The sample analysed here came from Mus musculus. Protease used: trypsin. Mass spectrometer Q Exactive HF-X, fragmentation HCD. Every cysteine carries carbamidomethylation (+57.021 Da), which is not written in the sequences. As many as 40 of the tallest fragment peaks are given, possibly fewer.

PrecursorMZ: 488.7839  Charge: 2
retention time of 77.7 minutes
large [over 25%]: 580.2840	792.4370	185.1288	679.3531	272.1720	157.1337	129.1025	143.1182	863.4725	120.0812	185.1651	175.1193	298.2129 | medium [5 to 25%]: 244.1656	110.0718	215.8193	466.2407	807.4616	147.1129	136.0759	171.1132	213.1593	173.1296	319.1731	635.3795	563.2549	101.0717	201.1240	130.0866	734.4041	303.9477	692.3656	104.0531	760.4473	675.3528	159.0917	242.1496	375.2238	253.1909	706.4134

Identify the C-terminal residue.
It is arginine (R).

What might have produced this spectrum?
LALVNFGSR
Certainty: 0.99

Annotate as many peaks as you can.
imm(F) (120.0812); a2 (157.1337); y1 (175.1193); b2 (185.1288); internal LV-CO (185.1651); internal LV (213.1593); b3 (298.2129); y3 (319.1731); y4 (466.2407); y5-NH3 (563.2549); y5 (580.2840); y6 (679.3531); y7 (792.4370); y8 (863.4725)
Probable second peptide in the scan: GITAFIVEK/2 at m/z 489.29, with y1 (147.1129); b2 (171.1132); y3 (375.2238); y5 (635.3795); y6 (706.4134); y7 (807.4616)